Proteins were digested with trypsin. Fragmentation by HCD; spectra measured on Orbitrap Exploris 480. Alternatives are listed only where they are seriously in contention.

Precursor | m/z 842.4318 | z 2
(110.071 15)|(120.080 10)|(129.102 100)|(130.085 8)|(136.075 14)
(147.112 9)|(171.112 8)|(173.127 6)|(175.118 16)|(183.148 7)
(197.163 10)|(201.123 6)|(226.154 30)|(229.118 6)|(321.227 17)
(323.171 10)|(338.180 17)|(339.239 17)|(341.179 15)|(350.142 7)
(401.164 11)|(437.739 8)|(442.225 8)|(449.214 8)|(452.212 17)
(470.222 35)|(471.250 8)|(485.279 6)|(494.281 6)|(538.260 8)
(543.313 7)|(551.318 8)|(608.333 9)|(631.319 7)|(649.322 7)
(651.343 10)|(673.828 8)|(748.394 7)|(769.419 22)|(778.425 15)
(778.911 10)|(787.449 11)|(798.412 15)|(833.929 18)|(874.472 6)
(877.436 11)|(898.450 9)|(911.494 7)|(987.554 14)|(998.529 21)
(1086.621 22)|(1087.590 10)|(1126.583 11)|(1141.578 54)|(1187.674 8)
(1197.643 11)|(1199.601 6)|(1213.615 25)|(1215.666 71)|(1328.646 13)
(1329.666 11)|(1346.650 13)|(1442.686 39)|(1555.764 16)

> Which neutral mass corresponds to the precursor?
The calculation (m/z − 1.00728) × 2 returns 1682.849 Da.

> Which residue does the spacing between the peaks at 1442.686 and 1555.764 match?
Measured gap 113.078 versus residue mass 113.084: a match to leucine or isoleucine (L/I).

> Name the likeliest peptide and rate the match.
KINDSQSLFLAEYR, 99%

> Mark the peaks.
1442.686 is y12, 1213.615 is y10, 998.529 is y8, 833.929 is p-NH3++, 338.180 is y2, 175.118 is y1, 1555.764 is y13, 798.412 is y6, 136.075 is imm(Y), 1328.646 is y11, 1126.583 is y9, 1329.666 is b12-NH3, 120.080 is imm(F), 651.343 is y5, 538.260 is y4, 471.250 is b4, 449.214 is y3-H2O, 911.494 is y7